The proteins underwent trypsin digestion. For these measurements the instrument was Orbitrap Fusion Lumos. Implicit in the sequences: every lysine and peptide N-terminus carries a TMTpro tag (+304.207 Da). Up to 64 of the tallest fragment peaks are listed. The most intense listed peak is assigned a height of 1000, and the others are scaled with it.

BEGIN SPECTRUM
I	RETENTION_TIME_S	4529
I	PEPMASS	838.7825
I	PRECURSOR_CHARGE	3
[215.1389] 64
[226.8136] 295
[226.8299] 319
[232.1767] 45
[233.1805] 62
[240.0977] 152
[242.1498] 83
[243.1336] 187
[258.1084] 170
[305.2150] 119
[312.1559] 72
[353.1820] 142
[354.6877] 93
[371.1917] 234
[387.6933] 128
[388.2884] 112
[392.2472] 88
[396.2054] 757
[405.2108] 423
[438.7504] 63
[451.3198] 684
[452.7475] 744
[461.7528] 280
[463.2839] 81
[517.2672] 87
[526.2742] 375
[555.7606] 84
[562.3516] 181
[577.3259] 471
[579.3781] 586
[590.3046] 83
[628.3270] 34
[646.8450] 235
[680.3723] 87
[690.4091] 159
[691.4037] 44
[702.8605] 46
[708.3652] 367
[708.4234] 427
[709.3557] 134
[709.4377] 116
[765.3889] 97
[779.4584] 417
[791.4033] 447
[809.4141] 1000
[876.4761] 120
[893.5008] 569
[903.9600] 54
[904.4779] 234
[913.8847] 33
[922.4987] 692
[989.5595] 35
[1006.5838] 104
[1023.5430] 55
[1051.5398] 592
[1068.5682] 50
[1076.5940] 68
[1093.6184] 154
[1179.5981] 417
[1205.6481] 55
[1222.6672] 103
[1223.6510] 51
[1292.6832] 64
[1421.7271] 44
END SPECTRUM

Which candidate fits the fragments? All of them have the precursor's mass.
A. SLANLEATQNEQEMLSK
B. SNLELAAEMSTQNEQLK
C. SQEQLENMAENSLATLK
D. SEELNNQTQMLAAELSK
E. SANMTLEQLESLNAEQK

The answer is E. b and y ions matched: 3 for A, 2 for B, 2 for C, 3 for D and 18 for E.

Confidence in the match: very high, 99%
Interpreted peaks: 215.14 int. TL, 240.10 int. EQ-18, 242.15 int. QL, 243.13 int. LE, 258.11 int. EQ, 305.22 intact tag, 353.18 int. LEQ-18, 371.19 int. LEQ, 392.25 b1, 451.32 y1, 463.28 b2, 562.35 y2-17, 577.33 b3, 579.38 y2, 680.37 a4, 690.41 y3-18, 708.37 b4, 708.42 y3, 779.46 y4, 791.40 b5-18, 809.41 b5, 876.48 y5-17, 893.50 y5, 922.50 b6, 989.56 y6-17, 1006.58 y6, 1023.54 a7, 1051.54 b7, 1076.59 y7-17, 1093.62 y7, 1179.60 b8, 1222.67 y8, 1292.68 b9, 1421.73 b10